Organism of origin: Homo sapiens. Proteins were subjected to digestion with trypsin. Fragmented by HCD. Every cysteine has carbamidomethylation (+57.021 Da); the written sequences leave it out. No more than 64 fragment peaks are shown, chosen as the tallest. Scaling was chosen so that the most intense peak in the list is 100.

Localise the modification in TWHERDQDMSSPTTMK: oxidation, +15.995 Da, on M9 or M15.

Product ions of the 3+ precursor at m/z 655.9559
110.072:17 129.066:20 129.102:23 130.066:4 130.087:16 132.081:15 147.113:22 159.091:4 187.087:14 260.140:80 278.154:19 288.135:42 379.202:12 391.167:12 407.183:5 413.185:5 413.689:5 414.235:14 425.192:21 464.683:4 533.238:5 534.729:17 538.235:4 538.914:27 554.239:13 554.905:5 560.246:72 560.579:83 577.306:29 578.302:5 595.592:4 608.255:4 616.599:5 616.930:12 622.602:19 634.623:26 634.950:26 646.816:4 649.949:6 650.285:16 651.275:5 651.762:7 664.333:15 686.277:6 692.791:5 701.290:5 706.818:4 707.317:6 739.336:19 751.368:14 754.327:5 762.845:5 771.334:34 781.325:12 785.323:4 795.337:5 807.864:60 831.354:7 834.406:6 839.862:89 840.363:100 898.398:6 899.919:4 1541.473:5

M9 is the modified position, so the peptide reads TWHERDQDM(+15.99)SSPTTMK. Evidence: y_2+ at 278.154, y_5+ at 577.306 and y_6+ at 664.333. Fits M9. Does not fit M15.

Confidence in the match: near certain, 99%
Assignments: 110.072 [Imm-H], 129.102 [y_1-H2O+], 130.087 [y_1-NH3+], 147.113 [y_1+], 159.091 [Imm-W], 260.140 [a_2+], 278.154 [y_2+], 288.135 [b_2+], 379.202 [y_3+], 407.183 [b_3-H2O+], 413.185 [b_6++], 425.192 [b_3+], 534.729 [b_8++], 538.235 [int. HERD], 554.239 [b_4+], 560.246 [y_14+++], 560.579 [y_14+++ iso1], 577.306 [y_5+], 608.255 [b_9++], 634.623 [precursor-CH4SO+++], 649.949 [precursor-H2O+++], 650.285 [precursor-NH3+++], 651.762 [b_10++], 664.333 [y_6+], 686.277 [b_11-H2O++], 706.818 [y_12++], 707.317 [y_12++ iso1], 739.336 [y_13-CH4SO++], 751.368 [y_7+], 771.334 [y_13++], 785.323 [b_13-H2O++], 807.864 [y_14-CH4SO++], 831.354 [y_14-NH3++], 834.406 [y_8-CH4SO+], 839.862 [y_14++], 840.363 [y_14++ iso1], 898.398 [y_8+]